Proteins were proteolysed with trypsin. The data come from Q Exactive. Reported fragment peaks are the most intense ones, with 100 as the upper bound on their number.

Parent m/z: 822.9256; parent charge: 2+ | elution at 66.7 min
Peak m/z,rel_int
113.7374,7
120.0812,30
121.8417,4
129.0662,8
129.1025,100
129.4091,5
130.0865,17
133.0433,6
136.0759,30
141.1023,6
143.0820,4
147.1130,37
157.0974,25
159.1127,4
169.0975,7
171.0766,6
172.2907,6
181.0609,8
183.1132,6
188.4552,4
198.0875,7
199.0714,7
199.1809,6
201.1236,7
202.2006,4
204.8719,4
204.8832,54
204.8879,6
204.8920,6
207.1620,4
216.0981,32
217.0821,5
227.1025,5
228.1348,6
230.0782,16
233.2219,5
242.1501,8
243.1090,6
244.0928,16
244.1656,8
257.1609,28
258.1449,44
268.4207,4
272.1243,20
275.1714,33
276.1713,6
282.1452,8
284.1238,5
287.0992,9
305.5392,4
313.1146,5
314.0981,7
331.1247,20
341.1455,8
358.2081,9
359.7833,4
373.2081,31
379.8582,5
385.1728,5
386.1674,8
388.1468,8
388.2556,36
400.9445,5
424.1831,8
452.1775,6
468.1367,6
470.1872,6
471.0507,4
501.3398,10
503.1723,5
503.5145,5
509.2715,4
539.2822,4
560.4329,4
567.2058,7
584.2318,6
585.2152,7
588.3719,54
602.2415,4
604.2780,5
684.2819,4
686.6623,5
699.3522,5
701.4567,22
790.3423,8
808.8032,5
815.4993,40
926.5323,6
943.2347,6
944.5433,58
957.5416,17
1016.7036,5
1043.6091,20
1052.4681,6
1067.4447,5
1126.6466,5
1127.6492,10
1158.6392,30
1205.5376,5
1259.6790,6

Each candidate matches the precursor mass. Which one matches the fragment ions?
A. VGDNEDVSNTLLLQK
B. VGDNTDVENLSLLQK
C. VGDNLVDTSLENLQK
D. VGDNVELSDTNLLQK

Answer: B, VGDNTDVENLSLLQK.

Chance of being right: 0.99
Matched peaks: 129.1025 is a2, 130.0865 is y1-NH3, 147.1130 is y1, 157.0974 is b2, 183.1132 is internal LS-H2O, 198.0875 is internal NT-H2O, 199.0714 is internal TD-H2O, 201.1236 is internal LS, 216.0981 is internal NT, 217.0821 is internal TD, 228.1348 is internal NL, 230.0782 is internal DN, 242.1501 is internal LQ, 244.0928 is internal EN, 257.1609 is y2-H2O, 258.1449 is y2-NH3, 272.1243 is b3, 275.1714 is y2, 287.0992 is internal GDN, 313.1146 is internal DNT-H2O, 331.1247 is internal DNT, 386.1674 is b4, 388.1468 is internal GDNT, 388.2556 is y3, 470.1872 is b5-NH3, 501.3398 is y4, 584.2318 is b6-H2O, 585.2152 is b6-NH3, 588.3719 is y5, 602.2415 is b6, 684.2819 is b7-NH3, 701.4567 is y6, 815.4993 is y7, 926.5323 is y8-H2O, 944.5433 is y8, 1043.6091 is y9, 1158.6392 is y10, 1259.6790 is y11